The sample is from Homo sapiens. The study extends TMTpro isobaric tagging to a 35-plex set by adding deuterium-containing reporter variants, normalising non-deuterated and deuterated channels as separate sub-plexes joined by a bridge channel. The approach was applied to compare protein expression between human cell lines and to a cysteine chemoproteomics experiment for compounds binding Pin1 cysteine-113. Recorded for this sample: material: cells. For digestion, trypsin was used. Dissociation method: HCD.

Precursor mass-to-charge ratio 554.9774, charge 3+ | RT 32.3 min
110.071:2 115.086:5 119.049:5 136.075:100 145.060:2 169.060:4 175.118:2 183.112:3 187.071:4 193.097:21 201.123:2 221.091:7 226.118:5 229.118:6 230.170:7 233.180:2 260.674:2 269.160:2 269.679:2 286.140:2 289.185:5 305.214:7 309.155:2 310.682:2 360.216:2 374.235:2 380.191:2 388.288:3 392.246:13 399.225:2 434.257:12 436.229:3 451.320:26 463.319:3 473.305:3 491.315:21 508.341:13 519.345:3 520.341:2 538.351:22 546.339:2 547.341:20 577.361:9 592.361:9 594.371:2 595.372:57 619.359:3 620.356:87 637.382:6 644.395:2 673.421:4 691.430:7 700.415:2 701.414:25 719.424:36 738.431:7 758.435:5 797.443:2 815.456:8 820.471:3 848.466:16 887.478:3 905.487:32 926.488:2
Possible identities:
#1 [TMTpro]-SVEVEGYGSK[TMTpro] [0.99]
Modifications: a TMTpro tag on the N-terminus and a TMTpro tag on K10
Calculated monoisotopic mass: 1661.9121 Da
Error: -1.1 ppm
Bonds covered: 9 of 9
Residues the ladder does not order: none
Matched peaks: immonium Y 136.075; internal GS 145.060; internal EG-H2O 169.060; internal EG 187.071; internal GY-CO 193.097; internal VE-CO 201.123; internal GY 221.091; internal VE 229.118; y2-H2O++ 260.674; y2++ 269.679; internal VEG 286.140; y3-H2O++ 289.185; intact tag 305.214; b1 392.246; y5-H2O++ 399.225; y1 451.320; a2 463.319; b2-H2O 473.305; b2 491.315; y2-H2O 520.341; y2 538.351; y3-H2O 577.361; a3 592.361; y3 595.372; b3 620.356; a4 691.430; b4-H2O 701.414; b4 719.424; y4 758.435; y5-H2O 797.443; y5 815.456; a5 820.471; b5 848.466; b6-H2O 887.478; b6 905.487; y6-H2O 926.488